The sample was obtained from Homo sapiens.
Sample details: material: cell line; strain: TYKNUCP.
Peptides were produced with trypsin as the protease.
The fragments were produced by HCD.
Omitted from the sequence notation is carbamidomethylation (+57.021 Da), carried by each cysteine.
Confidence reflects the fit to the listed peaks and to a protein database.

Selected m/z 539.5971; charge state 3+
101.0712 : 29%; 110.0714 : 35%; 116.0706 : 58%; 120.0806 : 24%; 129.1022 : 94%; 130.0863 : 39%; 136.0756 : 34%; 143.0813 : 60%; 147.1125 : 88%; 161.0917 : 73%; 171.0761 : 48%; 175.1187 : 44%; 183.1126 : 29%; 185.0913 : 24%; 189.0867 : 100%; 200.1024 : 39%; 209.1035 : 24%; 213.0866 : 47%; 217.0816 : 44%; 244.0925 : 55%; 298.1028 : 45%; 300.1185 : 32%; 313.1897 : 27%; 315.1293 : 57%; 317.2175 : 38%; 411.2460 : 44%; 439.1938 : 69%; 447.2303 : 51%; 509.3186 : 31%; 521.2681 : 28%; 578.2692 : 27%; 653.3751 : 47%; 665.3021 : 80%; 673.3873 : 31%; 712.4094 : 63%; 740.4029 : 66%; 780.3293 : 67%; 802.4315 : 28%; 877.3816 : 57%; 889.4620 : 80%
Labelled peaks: y_1 at 175.1187 | y_4 at 447.2303 | y_5 at 578.2692 | y_6 at 665.3021 | y_7 at 780.3293 | y_8 at 877.3816 | y_8++ at 439.1938 | b_5 at 509.3186 | b_7 at 653.3751 | b_8 at 740.4029 | b_2-NH3++ at 120.0806 | a_8 at 712.4094 | int SPD at 300.1185
Matches:
* VRGPVSGSPDSMNASR - 99%
Precursor error: -2.6 ppm
Intensity explained: 34%
Bonds covered: 8 of 15
Protein: Inhibitor of nuclear factor kappa-B kinase subunit beta (IKBKB, O14920)
Residues: 665-680
Protein's organism: Homo sapiens
Neutral mass: 1615.769 Da
Residues the ladder does not order: V1-V5, S6-G7, N13-S15